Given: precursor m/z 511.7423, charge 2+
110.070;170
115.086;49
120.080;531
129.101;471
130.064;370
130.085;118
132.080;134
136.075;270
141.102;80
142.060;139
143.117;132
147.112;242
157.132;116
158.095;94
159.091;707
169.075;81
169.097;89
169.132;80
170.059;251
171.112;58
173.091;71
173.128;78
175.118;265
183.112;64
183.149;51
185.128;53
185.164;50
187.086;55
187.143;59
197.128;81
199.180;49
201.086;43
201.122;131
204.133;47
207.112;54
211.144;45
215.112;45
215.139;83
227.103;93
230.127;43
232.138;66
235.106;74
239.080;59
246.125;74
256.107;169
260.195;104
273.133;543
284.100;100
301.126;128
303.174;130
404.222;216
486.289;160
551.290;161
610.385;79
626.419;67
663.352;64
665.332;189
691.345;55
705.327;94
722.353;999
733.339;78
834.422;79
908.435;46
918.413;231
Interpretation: NWGNFTAGR, 99%
Modifications: none; Chemical formula: C45H63N15O13; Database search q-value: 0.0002; Observed mass: 1021.470 Da; Order not fixed by the main ion series: none
Peak identities: 175.118 [y1+], 232.138 [y2+], 303.174 [y3+], 404.222 [y4+], 551.290 [y5+], 665.332 [y6+], 722.353 [y7+], 908.435 [y8+], 301.126 [b2+], 215.112 [y2-NH3+], 705.327 [y7-NH3+], 284.100 [b2-NH3+], 273.133 [a2+], 173.091 [internal TA], 120.080 [Imm-F], 159.091 [Imm-W]

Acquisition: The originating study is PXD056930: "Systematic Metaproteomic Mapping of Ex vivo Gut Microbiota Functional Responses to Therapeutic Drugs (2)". Sample conditions: organism: human gut metagenome; material: feces (ex vivo cultured gut microbiota). Proteins were subjected to digestion with trypsin. Fragmentation: HCD; instrument: Orbitrap Exploris 480.